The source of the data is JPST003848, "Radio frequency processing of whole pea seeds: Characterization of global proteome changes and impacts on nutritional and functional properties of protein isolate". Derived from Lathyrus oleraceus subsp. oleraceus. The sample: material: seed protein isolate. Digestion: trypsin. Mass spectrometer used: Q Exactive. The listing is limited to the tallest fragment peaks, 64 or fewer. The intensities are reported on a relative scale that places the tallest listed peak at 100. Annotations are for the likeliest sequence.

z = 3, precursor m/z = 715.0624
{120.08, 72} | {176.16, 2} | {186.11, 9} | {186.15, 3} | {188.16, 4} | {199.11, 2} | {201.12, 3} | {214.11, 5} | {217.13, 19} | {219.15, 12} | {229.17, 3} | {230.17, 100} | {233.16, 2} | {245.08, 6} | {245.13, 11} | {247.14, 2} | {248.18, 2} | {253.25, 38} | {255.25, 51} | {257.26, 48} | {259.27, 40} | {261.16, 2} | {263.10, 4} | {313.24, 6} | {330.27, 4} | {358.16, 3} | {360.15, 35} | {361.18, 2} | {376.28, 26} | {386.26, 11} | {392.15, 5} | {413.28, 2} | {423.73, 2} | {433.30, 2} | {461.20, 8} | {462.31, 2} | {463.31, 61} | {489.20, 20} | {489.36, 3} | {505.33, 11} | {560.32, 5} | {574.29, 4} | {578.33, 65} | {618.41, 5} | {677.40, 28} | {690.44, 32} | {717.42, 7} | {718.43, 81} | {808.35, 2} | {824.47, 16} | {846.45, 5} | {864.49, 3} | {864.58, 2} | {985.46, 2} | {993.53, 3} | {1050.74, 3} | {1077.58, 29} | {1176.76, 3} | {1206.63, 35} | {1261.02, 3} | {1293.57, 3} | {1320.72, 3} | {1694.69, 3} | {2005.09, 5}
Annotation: 376.28 y1 +K[TMT6plex] | 463.31 y2 +S | 578.33 y3 +D | 677.40 y4 +V | 824.47 y5 +F | 718.43 b3 +[TMT6plex]-LFK[Succinyl] | 1077.58 b6 +PFD | 1206.63 b7 +E | 560.32 y3-18 | 690.44 a3 | 217.13 int. PF-28 | 219.15 int. FV-28 | 233.16 int. LF-28 | 245.08 int. DE | 245.13 int. PF | 247.14 int. FV | 261.16 int. LF | 263.10 int. FD | 358.16 int. DEL | 360.15 int. PFD | 392.15 int. FDE | 489.20 int. PFDE | 120.08 imm. F | 230.17 tag ion
Interpretation: [TMT6plex]-LFK[Succinyl]PFDELFVDSK[TMT6plex]
ID confidence: strong
Error: -0.0 ppm | Bond coverage: 8 of 12 | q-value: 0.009